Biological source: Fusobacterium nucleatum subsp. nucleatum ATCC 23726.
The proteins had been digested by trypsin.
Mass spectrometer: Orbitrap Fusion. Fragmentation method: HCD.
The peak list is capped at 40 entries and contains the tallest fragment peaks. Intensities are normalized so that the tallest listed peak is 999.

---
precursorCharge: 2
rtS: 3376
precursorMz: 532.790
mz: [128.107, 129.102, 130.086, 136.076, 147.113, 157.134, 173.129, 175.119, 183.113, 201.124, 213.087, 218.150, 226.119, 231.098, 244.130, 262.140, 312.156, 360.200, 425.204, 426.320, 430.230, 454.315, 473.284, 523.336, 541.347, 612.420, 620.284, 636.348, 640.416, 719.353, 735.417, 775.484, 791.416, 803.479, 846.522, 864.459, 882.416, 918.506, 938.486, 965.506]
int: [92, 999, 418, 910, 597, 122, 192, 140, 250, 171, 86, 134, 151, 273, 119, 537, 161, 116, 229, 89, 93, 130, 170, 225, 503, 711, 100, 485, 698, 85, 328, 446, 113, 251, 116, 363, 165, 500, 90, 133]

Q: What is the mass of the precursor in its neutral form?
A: The value is 1063.565 Da, the product of (m/z − 1.00728) and 2.

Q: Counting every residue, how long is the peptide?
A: Residue count: 9.

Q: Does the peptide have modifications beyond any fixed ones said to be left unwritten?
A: No reportable modification.

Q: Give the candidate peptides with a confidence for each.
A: VTEVYINAR [secure, 99%]

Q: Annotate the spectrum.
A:
- Imm-Y, 136.076
- y5, 636.348
- y7, 864.459
- y6, 735.417
- b2-H2O, 183.113
- a2, 173.129
- b2, 201.124
- y4, 473.284
- b3-H2O, 312.156
- y1, 175.119
- y8, 965.506
- y3, 360.200
Probably mixed in: RALISVYDK, 2+, precursor 532.81. Ions: y1 147.113, y2 262.140, y3 425.204, b4 454.315, b5 541.347, b6 640.416, b7 803.479, b8 918.506